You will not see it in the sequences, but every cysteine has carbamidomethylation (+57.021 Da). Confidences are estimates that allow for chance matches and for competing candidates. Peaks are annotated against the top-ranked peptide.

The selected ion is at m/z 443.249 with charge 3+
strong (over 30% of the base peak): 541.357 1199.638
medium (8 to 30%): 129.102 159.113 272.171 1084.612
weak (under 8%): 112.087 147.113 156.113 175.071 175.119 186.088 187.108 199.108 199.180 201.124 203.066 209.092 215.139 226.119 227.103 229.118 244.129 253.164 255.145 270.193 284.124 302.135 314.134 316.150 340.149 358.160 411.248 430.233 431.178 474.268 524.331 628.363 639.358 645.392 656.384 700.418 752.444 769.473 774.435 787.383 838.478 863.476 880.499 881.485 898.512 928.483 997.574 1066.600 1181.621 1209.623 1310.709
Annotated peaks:
| m/z | ion |
|---|---|
| 175.12 | y(1) +R |
| 272.17 | y(2) +P |
| 541.36 | y(4) +LR |
| 656.38 | y(5) +D |
| 769.47 | y(6) +L |
| 898.51 | y(7) +E |
| 997.57 | y(8) +V |
| 1084.61 | y(9) +S |
| 1199.64 | y(10) +D |
| 244.13 | b(2) +KD |
| 430.23 | b(4) +SV |
| 787.38 | b(7) +ELD |
| 255.15 | y(2)-NH3 |
| 411.25 | y(3)-NH3 |
| 524.33 | y(4)-NH3 |
| 639.36 | y(5)-NH3 |
| 752.44 | y(6)-NH3 |
| 880.50 | y(7)-H2O |
| 881.49 | y(7)-NH3 |
| 1066.60 | y(9)-H2O |
| 1181.62 | y(10)-H2O |
| 226.12 | b(2)-H2O |
| 227.10 | b(2)-NH3 |
| 314.13 | b(3)-NH3 |
| 159.11 | internal SV-CO |
| 175.07 | internal DS-CO |
| 187.11 | internal SV |
| 201.12 | internal VE-CO |
| 203.07 | internal DS |
| 229.12 | internal VE |
| 270.19 | internal LR |
| 284.12 | internal DSV-H2O |
| 302.14 | internal DSV |
| 316.15 | internal SVE |
| 340.15 | internal ELD-H2O |
| 358.16 | internal ELD |
| 431.18 | internal DSVE |
| 112.09 | imm R-NH3 |
Best hit: KDSVELDLRPR (very strong, 99%)
PTMs: none; Intensity explained: 87%; Bond coverage: 9 of 10; Measured neutral mass: 1326.725 Da; Residues whose order the peaks leave open: L8-R9

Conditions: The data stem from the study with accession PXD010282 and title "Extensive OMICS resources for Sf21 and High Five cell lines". Species in the dataset: Spodoptera frugiperda and Trichoplusia ni. Recorded for this sample: strain: Sf21; material: cells; extract: tryptic peptides, high pH reversed-phase prefractionated; method: MaxQuant Andromeda peak list, HCD FTMS. Proteins were cut into peptides with trypsin. Multiply charged fragments may be listed at their singly charged m/z, since the data were charge-deconvoluted.